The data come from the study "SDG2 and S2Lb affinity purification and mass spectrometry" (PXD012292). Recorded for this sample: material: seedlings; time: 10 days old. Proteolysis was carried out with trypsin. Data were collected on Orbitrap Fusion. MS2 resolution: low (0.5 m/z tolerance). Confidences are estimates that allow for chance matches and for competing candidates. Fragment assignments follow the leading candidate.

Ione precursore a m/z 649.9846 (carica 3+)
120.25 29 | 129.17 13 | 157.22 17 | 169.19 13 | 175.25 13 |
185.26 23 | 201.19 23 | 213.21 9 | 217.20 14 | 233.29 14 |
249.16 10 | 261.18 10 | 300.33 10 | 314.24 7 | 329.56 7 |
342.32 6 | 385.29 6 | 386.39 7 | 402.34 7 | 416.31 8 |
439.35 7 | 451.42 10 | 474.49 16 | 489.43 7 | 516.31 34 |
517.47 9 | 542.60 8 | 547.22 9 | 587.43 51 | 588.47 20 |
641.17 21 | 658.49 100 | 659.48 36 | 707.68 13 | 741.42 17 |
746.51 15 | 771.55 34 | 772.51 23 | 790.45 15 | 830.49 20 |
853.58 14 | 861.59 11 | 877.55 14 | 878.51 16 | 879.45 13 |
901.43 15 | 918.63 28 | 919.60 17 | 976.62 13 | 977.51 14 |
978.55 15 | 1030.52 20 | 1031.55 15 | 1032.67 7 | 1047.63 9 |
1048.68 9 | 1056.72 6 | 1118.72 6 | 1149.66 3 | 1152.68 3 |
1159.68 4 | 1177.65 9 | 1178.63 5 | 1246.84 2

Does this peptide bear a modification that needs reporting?
Negative.

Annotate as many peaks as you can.
mz,ion
175.25,y1 +R
402.34,y3 +NI
516.31,y4 +N
587.43,y5 +A
658.49,y6 +A
771.55,y7 +I
386.39,y7^2
918.63,y8 +F
1047.63,y9 +E
1118.72,y10 +A
1246.84,y12 +GA
201.19,b2 +EA
300.33,b3 +V
830.49,b9
901.43,b10 +A
451.42,b10^2
1030.52,b11 +E
1177.65,b12 +F
157.22,y1-H2O
385.29,y3-NH3
741.42,b8-H2O
1159.68,b12-H2O
878.51,b18-H2O^2
120.25,immonium F
517.47,y4 iso1
588.47,y5 iso1
919.60,y8 iso1
1031.55,b11 iso1
1178.63,b12 iso1

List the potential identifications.
EAVDDTAGAAEFIAANNIR
Est. probability: 99%
Not ruled out: nothing close

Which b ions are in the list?
b2, b3, b9, b10, b11 and b12.

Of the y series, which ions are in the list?
y1, y3, y4, y5, y6, y7, y8, y9, y10 and y12.